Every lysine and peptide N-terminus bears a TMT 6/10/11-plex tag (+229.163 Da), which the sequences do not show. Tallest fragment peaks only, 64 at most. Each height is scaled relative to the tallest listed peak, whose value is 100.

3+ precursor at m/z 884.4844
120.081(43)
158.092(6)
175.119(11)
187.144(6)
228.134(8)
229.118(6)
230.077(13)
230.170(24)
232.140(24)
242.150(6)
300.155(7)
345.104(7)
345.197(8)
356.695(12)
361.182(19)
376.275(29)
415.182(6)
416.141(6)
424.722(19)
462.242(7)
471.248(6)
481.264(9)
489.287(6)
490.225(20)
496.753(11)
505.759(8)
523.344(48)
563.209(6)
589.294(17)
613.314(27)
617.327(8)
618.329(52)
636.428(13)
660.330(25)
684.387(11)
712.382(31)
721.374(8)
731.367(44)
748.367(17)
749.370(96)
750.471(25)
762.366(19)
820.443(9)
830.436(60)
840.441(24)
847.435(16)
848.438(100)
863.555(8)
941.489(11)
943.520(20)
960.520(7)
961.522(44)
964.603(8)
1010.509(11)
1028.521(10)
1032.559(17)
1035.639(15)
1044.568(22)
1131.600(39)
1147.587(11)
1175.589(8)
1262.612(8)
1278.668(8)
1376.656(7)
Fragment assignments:
y1 376.28
y2 523.34
y3 636.43
y4 750.47
y5 863.56
y6 964.60
y7 1035.64
b1 345.20
b4 613.31
b5 712.38
b6 840.44
b7 941.49
b8 1028.52
b9 1175.59
b3-H2O 481.26
b8-H2O 1010.51
a5 684.39
Imm-F 120.08
tag ion 230.17
Sequence: DGPNVQTSFLDNVATLNIFK - 99%
Chemical formula: C114[13C]8H193N27[15N]2O36
Precursor mass error: -2.2 ppm
Intensity explained: 29%
Cleavages seen: 14 of 19
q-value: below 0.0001
Protein match: Titin (TTN, A0A5F5PKC5)
Location: 7958-7977
Neutral mass: 2650.431 Da
Order not shown by the fragments: G2-N4, L10-V13
Likely interfering peptide: TASEMVLADDNFSTIVAAVEEGR (3+), giving y1 175.12, y2 232.14, y3 361.18, b3 489.29, y4 490.23, y5 589.29, b4 618.33, y6 660.33, y7 731.37, b5 749.37, y8 830.44, b6 848.44, y9 943.52, b7 961.52, b8 1032.56, y10 1044.57, y11 1131.60, b9 1147.59, b10 1262.61, y12 1278.67, b11 1376.66

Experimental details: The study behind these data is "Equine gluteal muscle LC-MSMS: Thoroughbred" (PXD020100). The sample analysed here came from Equus caballus. Sample details: strain: Thoroughbred; material: gluteus medius muscle; mixed groups: 5 RER-susceptible and 5 control horses in one TMT11 multiplex. For digestion, trypsin was used. The mass spectrometer used for acquisition was Q Exactive HF.